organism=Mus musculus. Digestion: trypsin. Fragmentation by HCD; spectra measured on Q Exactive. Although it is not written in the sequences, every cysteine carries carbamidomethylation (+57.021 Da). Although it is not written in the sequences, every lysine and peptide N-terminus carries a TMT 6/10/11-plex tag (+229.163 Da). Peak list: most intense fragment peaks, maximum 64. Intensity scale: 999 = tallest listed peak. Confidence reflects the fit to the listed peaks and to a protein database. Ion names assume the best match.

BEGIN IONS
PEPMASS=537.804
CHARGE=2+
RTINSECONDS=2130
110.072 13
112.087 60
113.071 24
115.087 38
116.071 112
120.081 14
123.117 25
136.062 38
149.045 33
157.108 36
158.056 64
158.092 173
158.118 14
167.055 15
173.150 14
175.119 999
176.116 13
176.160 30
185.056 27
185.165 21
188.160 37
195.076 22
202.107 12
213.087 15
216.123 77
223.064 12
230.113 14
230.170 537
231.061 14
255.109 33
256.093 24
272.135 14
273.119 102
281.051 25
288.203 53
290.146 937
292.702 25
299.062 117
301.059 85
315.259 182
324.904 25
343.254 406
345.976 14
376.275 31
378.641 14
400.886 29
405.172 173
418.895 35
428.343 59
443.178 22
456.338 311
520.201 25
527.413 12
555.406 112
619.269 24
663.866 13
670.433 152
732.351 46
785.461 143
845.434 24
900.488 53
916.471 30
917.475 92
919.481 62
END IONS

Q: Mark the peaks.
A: y1 +R (175.119) | y2 +D (290.146) | y3 +D (405.172) | y4 +D (520.201) | y5 +V (619.269) | y6 +L (732.351) | b1 +L (343.254) | b2 +L (456.338) | b3 +V (555.406) | b4 +D (670.433) | b5 +D (785.461) | b6 +D (900.488) | y1-18 (157.108) | y1-17 (158.092) | y2-18 (272.135) | y2-17 (273.119) | a1 (315.259) | a2 (428.343) | a3 (527.413) | int(DD) (231.061) | immonium R-17 (112.087) | tag ion (230.170)

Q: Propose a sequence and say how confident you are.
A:
1. LLVDDDR (99%)